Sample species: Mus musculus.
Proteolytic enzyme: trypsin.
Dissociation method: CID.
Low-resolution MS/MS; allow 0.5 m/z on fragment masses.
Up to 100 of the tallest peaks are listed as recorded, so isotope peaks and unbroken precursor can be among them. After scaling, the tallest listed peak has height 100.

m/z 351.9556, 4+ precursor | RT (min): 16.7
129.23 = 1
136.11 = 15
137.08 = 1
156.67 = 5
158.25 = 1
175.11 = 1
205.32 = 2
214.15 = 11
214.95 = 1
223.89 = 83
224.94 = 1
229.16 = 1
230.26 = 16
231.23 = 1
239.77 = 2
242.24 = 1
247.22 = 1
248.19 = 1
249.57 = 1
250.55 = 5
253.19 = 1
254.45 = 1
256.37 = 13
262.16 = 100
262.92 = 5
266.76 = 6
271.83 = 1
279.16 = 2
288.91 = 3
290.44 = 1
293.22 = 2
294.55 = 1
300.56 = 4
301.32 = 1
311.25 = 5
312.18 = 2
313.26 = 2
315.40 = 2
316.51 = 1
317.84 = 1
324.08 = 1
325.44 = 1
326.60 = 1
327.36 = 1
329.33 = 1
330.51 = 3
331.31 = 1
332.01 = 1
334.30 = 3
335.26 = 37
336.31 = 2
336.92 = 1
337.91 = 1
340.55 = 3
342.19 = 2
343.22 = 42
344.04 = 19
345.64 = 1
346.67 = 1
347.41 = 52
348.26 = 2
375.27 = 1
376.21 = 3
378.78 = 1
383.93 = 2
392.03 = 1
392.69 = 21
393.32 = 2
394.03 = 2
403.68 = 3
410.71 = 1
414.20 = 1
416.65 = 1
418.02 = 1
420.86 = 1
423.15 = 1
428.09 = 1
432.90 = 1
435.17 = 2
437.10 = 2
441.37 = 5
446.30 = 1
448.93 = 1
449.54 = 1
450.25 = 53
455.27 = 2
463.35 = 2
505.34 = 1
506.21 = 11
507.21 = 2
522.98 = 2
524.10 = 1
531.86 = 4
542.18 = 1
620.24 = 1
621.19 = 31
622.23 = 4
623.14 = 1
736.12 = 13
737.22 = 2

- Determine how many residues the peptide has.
  Peptide length = 7 residues.

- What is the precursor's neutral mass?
  M = (m/z − 1.00728) × 4 = 1403.793 Da.

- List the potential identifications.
  [+229.1629]-IYDDHRK[+229.1629]
Certainty: 0.99

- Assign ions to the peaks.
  {"136.11": "immonium Y", "262.16": "y(4)³⁺", "335.26": "y(3)²⁺", "343.22": "b(1)", "347.41": "precursor-H2O⁴⁺", "376.21": "y(1)", "392.69": "y(4)²⁺", "437.10": "b(5)²⁺", "450.25": "y(5)²⁺", "506.21": "b(2)", "507.21": "b(2) iso1", "531.86": "y(6)²⁺", "621.19": "b(3)", "622.23": "b(3) iso1", "736.12": "b(4)", "737.22": "b(4) iso1"}